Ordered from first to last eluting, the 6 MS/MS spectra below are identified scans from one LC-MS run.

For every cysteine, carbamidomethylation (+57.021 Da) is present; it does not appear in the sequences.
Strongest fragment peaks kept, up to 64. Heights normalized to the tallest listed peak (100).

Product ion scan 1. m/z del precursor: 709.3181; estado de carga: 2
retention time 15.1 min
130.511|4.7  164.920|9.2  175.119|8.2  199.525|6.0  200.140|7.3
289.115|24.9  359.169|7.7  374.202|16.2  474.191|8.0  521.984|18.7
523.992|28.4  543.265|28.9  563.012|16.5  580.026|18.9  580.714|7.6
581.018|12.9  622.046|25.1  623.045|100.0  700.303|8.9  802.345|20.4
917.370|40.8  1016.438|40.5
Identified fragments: y(1)+ (175.12); b(3)+ (289.12); y(5)+ (543.27); y(8)+ (802.35); y(9)+ (917.37); y(10)+ (1016.44)
Proposed peptide: SSNIVDGSDHGSSR
Confidence: 90%
Bond coverage: 6 of 13
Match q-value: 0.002

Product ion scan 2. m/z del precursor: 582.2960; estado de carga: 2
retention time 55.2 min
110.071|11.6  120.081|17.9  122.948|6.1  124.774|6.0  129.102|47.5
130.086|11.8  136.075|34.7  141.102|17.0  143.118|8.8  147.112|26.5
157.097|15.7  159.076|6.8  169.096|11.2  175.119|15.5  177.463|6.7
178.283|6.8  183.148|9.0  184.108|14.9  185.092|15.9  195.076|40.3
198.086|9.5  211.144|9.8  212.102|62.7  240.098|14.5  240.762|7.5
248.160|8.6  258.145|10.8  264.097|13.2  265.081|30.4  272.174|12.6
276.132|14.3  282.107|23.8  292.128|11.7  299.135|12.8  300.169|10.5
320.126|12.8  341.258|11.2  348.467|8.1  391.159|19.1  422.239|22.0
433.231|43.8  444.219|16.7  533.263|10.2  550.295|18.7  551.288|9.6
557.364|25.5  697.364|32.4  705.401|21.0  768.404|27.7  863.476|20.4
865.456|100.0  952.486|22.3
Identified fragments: imm F (120.08); y(1)-H2O+ (129.10); y(1)-NH3+ (130.09); internal PA-CO (141.10); y(1)+ (147.11); internal PS-CO (157.10); internal PA (169.10); a(2)+ (184.11); internal PS (185.09); b(2)-NH3+ (195.08); b(2)+ (212.10); y(2)-NH3+ (258.15); internal FQ (276.13); b(3)-NH3+ (282.11); b(3)+ (299.14); y(3)+ (422.24); y(7)++ (433.23); y(4)-NH3+ (533.26); y(4)+ (550.30); y(5)+ (697.36); y(6)+ (768.40); y(7)+ (865.46); y(8)+ (952.49)
Proposed peptide: NPSPAFQFQK
Confidence: 99%
Bond coverage: 7 of 9
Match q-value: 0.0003

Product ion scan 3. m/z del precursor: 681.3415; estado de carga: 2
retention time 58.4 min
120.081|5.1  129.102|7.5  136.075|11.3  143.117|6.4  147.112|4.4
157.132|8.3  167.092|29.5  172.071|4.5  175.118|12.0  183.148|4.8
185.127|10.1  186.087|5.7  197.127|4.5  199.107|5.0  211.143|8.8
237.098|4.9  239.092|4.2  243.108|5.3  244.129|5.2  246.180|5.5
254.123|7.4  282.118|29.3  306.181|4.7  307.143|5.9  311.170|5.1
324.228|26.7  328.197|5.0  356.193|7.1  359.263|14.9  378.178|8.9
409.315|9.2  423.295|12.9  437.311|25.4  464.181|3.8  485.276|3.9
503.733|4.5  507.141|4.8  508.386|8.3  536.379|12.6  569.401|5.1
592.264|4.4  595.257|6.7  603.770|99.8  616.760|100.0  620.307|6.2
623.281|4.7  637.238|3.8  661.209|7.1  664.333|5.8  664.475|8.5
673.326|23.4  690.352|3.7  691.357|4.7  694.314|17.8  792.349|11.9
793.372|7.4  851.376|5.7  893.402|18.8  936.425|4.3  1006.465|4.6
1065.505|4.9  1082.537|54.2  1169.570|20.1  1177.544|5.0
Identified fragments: y(1)-H2O+ (129.10); y(1)+ (147.11); a(2)+ (157.13); b(2)+ (185.13); y(2)+ (307.14); a(4)+ (328.20); b(4)+ (356.19); y(3)+ (378.18); y(5)+ (620.31); y(7)+ (792.35); y(8)+ (893.40); y(11)+ (1177.54)
Proposed peptide: IAGNITGDLEACK
Confidence: 90%
Bond coverage: 8 of 12
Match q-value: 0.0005

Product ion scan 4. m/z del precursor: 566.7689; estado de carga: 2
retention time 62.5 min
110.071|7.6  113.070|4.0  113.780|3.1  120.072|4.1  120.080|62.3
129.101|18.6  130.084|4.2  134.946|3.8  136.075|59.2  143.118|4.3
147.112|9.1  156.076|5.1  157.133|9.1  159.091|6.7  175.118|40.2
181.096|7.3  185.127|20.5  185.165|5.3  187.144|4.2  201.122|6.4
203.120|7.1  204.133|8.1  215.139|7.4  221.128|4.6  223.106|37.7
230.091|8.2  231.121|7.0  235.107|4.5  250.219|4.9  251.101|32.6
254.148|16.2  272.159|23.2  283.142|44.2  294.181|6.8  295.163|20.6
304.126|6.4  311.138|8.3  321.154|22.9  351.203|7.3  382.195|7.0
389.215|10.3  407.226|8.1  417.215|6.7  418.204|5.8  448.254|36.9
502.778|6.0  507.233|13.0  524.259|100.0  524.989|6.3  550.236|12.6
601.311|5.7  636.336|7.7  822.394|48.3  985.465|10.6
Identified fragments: imm F (120.08); y(1)-H2O+ (129.10); y(1)-NH3+ (130.08); imm Y (136.08); y(1)+ (147.11); y(2)+ (204.13); a(2)+ (283.14); b(2)+ (311.14); y(3)+ (351.20); y(4)+ (448.25); y(6)+ (636.34); y(8)+ (822.39); y(9)+ (985.47)
Proposed peptide: FYGESTPFGK
Confidence: 99%
Bond coverage: 7 of 9
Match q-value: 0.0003

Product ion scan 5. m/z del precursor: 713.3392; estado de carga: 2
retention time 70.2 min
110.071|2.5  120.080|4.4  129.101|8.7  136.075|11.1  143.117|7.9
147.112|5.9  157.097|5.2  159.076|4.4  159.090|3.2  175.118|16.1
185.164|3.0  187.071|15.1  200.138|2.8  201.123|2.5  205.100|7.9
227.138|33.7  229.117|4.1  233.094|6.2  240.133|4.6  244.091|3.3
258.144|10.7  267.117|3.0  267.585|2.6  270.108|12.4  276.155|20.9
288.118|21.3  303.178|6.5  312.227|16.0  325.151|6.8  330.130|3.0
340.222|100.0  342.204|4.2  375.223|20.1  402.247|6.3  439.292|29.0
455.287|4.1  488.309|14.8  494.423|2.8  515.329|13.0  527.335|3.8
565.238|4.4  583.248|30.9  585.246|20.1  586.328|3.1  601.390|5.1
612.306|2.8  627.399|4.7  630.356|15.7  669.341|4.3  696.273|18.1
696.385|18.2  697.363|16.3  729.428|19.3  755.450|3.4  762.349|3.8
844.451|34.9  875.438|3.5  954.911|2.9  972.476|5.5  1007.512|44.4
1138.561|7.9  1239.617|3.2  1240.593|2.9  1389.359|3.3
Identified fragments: imm Y (136.08); a(2)+ (159.08); y(1)+ (175.12); b(2)+ (187.07); b(3)-H2O+ (270.11); b(3)+ (288.12); y(2)+ (303.18); internal DVD (330.13); y(3)+ (402.25); y(4)+ (515.33); y(5)+ (630.36); y(6)+ (729.43); y(7)+ (844.45); y(8)+ (1007.51); y(9)+ (1138.56)
Proposed peptide: GETMYDVDLVQR
Confidence: 99%
Bond coverage: 10 of 11
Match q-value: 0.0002

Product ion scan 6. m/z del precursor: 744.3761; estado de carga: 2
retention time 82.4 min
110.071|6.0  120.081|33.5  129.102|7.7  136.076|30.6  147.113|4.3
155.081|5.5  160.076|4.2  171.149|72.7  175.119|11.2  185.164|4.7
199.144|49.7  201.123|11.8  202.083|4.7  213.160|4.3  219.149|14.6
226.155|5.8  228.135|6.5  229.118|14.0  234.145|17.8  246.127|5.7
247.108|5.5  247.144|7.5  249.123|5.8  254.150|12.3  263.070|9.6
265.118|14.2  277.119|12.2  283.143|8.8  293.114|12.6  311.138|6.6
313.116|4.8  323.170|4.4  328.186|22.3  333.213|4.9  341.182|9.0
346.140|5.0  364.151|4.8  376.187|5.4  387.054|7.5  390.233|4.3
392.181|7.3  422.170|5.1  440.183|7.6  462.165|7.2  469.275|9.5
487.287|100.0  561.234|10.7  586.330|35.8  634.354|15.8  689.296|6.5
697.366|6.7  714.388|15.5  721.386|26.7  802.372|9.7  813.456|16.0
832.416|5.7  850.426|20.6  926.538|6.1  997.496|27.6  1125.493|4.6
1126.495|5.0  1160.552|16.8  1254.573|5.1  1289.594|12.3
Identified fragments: imm F (120.08); y(1)-H2O+ (129.10); imm Y (136.08); y(1)+ (147.11); internal PG (155.08); a(2)+ (171.15); b(2)+ (199.14); internal VE-CO (201.12); internal VE (229.12); y(2)+ (234.15); internal FE-CO (249.12); internal PGV (254.15); internal EY-CO (265.12); internal FE (277.12); internal YF-CO (283.14); internal EY (293.11); internal YF (311.14); b(3)+ (328.19); y(3)+ (333.21); internal PGVS (341.18); internal FES-H2O (346.14); internal FES (364.15); y(4)+ (390.23); internal VEY (392.18); internal EYF-H2O (422.17); internal EYF (440.18); y(5)-H2O+ (469.28); y(5)+ (487.29); y(6)+ (634.35); y(7)+ (721.39); y(8)-H2O+ (832.42); y(8)+ (850.43); y(9)+ (997.50); y(10)+ (1160.55); y(11)+ (1289.59)
Proposed peptide: VVEYFESFPGVSK
Confidence: 99%
Bond coverage: 11 of 12
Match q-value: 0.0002

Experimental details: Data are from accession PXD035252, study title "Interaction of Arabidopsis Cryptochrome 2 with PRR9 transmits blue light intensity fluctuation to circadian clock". The sample originates from Arabidopsis thaliana. Experimental condition: genotype: PRR9:PRR9-GFP transgenic; material: seedlings; treatment: blue light 40 µmol m-2 s-1; time: 5 h blue light from ZT0 (ZT5); medium: MS medium with 3% sucrose; extract: GFP-Trap immunoprecipitation of PRR9-GFP, on-bead trypsin digest. Cleaved with trypsin. MS2 spectra: HCD, acquired on Orbitrap Fusion Lumos.